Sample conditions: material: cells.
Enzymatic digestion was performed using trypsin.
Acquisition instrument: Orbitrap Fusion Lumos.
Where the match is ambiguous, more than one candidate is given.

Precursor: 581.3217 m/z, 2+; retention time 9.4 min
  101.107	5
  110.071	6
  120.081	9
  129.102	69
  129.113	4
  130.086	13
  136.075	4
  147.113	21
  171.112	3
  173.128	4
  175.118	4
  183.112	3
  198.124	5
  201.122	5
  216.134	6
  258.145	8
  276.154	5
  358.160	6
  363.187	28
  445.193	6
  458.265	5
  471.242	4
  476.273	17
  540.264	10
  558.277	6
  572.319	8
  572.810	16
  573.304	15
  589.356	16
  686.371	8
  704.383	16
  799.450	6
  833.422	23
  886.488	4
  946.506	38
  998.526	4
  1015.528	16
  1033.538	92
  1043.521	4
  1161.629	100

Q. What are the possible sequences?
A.
* KSLEDLLSEK (confidence 0.99)

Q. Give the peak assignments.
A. 147.113 is y1 | 276.154 is y2 | 363.187 is y3 | 476.273 is y4 | 589.356 is y5 | 704.383 is y6 | 833.422 is y7 | 946.506 is y8 | 1033.538 is y9 | 216.134 is b2 | 458.265 is b4 | 686.371 is b6 | 799.450 is b7 | 886.488 is b8 | 1015.528 is b9 | 129.102 is y1-H2O | 130.086 is y1-NH3 | 258.145 is y2-H2O | 198.124 is b2-H2O | 101.107 is a1 | 572.319 is precursor-H2O++ | 572.810 is precursor-NH3++ | 1161.629 is precursor | 173.128 is SL-CO internal | 183.112 is SL-H2O internal | 201.122 is SL internal | 358.160 is LED internal | 445.193 is SLED internal | 471.242 is LEDL internal